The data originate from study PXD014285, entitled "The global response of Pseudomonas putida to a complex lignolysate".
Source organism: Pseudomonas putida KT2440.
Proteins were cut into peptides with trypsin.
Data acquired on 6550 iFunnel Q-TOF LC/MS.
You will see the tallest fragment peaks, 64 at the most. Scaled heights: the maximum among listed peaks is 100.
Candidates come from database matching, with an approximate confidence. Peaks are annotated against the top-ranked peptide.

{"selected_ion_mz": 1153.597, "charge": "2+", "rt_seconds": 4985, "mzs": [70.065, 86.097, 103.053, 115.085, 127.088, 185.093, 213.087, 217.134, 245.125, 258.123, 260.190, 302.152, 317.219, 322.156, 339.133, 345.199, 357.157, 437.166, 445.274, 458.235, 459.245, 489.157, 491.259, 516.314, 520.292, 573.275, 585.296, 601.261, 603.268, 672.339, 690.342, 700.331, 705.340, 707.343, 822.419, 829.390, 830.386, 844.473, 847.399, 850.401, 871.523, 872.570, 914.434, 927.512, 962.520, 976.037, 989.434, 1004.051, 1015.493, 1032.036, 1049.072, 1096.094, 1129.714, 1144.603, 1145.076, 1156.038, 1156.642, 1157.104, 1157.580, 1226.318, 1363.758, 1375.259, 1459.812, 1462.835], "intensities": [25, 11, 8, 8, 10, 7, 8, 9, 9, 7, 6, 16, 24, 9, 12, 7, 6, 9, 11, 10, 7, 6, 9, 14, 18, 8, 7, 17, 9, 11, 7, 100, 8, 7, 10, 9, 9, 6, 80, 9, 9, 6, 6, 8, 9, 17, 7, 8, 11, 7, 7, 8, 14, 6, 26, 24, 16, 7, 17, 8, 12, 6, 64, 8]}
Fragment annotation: 317.219 -> y_3, 445.274 -> y_4, 516.314 -> y_5, 871.523 -> y_8, 1459.812 -> y_14, 1004.051 -> y_19^2, 1096.094 -> y_21^2, 213.087 -> b_2, 601.261 -> b_6, 700.331 -> b_7, 847.399 -> b_8, 1015.493 -> b_10, 844.473 -> y_16-H2O^2, 339.133 -> b_4-H2O, 829.390 -> b_8-H2O, 185.093 -> a_2, 672.339 -> a_7, 1144.603 -> p-H2O^2, 302.152 -> GPF internal, 70.065 -> imm(P), 86.097 -> imm(L/I), 830.386 -> b_8-H2O isotope
Top hit: DPSGPFVFPAYSAVELIAQGIK
Estimated confidence: confident, 99%
Other candidates: none in contention
Modifications: none
Chemical formula: C109H164N24O31
Share of listed intensity explained: 53%
Bonds covered: 11 of 21
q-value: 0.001
From protein: Branched-chain amino acids ABC transporter-periplasmic leucine binding subunit (livK, Q88NR4)
Residues: 294-315
Protein's organism: Pseudomonas putida
Residues the ladder does not order: G4-F6, P9-A10, Y11-V14, E15-I17, G20-K22